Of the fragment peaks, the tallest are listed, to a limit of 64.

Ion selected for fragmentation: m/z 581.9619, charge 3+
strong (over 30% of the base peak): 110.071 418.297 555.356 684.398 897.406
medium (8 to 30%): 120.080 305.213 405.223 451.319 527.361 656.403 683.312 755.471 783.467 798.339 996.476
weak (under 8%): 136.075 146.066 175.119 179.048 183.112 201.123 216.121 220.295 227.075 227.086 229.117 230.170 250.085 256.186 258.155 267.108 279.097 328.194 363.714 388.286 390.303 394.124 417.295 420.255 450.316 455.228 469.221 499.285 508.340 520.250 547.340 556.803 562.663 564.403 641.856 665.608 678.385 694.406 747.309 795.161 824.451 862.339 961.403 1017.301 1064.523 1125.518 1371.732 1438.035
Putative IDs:
1. [+304.2071]-LHEVVDYDFM[+15.9949]R	0.99
PTMs: a TMTpro tag on the N-terminus and oxidation on M10; Formula: C72[13C]7H119N17[15N]2O23S; Calculated monoisotopic mass: 1742.8622 Da; Error: +0.9 ppm; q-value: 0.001; Neutral mass: 1742.864 Da; Order taken from the database: Y7-D8, F9-M10
Assignments: immonium H 110.07, immonium F 120.08, immonium Y 136.08, y1+ 175.12, internal EV-CO 201.12, internal EV 229.12, y2-CH4SO+ 258.16, internal HE 267.11, internal DY 279.10, tag ion 305.21, a1+ 390.30, internal DYD 394.12, y3-CH4SO+ 405.22, b1+ 418.30, y3+ 469.22, b6++ 499.29, y4-CH4SO+ 520.25, a2+ 527.36, b2+ 555.36, a3+ 656.40, y5-CH4SO+ 683.31, b3+ 684.40, y5+ 747.31, a4+ 755.47, b4+ 783.47, y6-CH4SO+ 798.34, y6+ 862.34, y7-CH4SO+ 897.41, y7+ 961.40, y8-CH4SO+ 996.48, y9-CH4SO+ 1125.52

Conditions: Proteins were digested with trypsin. Acquisition was done on Orbitrap Exploris 480. Processing: isotope clusters collapsed and converted to charge 1; other peaks left as measured.